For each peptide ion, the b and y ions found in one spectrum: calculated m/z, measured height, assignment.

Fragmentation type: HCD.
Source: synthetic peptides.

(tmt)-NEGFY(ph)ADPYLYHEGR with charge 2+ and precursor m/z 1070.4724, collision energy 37
175.119 5 y1
232.140 15 y2
344.213 21 b1
361.183 6 y3
473.256 20 b2
498.242 9 y4
530.277 10 b3
661.305 8 y5
677.346 11 b4
774.389 5 y6
920.375 5 b5
937.453 2 y7
991.412 4 b6
1034.505 100 y8
1106.439 30 b7
1149.532 2 y9
1220.569 2 y10
1366.555 1 b9
1667.689 1 y13

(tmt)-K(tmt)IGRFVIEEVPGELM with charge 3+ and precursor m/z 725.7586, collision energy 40
150.058 16 y1
263.142 10 y2
457.321 4 b4++
530.855 3 b5++
546.259 5 y5
580.389 8 b6++
587.428 5 b1
636.931 9 b7++
701.453 39 b8++
765.974 100 b9++
815.508 16 b10++
864.035 2 b11++
892.545 6 b12++
957.067 4 b13++
1530.941 2 b9

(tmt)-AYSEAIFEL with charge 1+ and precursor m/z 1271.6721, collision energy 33
301.207 21 b1
464.271 22 b2
551.303 16 b3
680.345 61 b4
751.382 100 b5
864.466 61 b6
1011.535 22 b7
1140.578 20 b8